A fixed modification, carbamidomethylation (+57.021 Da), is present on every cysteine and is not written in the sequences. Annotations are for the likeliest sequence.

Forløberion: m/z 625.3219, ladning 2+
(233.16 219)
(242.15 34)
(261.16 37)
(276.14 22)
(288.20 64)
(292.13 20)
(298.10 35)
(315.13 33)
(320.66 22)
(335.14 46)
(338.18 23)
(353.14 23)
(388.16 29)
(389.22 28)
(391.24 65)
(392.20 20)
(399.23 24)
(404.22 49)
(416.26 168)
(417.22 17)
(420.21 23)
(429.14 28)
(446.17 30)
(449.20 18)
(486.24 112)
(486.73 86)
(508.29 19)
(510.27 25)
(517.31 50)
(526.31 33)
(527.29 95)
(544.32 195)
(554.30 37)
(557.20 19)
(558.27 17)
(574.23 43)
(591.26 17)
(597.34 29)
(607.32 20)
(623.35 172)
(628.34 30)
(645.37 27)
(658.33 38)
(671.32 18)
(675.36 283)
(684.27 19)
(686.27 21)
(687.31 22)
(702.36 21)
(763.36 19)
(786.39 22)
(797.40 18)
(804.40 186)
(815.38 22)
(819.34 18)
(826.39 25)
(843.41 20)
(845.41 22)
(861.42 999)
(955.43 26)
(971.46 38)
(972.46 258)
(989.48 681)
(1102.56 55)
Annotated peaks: 861.42 -> y7; 989.48 -> y8; 675.36 -> y5; 972.46 -> y8-NH3; 233.16 -> a2; 544.32 -> y4; 804.40 -> y6; 416.26 -> y3; 486.24 -> y8-H2O^2; 527.29 -> y4-NH3; 486.73 -> y8-NH3^2; 288.20 -> y2; 1102.56 -> y9; 658.33 -> y5-NH3; 971.46 -> y8-H2O; 261.16 -> b2; 242.15 -> internal-LQ; 315.13 -> internal-QGE; 526.31 -> y4-H2O; 446.17 -> internal-QGEM; 389.22 -> b3; 399.23 -> y3-NH3; 338.18 -> y5^2; 786.39 -> y6-H2O; 843.41 -> y7-H2O
Likeliest peptide: FLQGEMQQLR, 0.99
PTMs: none
Formula: C54H88N16O16S
Monoisotopic mass: 1248.6285 Da
Cleavages seen: 8 of 9
Precursor neutral mass: 1248.629 Da

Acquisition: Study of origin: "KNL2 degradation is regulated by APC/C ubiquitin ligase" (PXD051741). The specimen is from Arabidopsis thaliana. Sample details: extract: IgG bead affinity purification, in-gel tryptic digest. enzyme=trypsin. Instrument = maXis.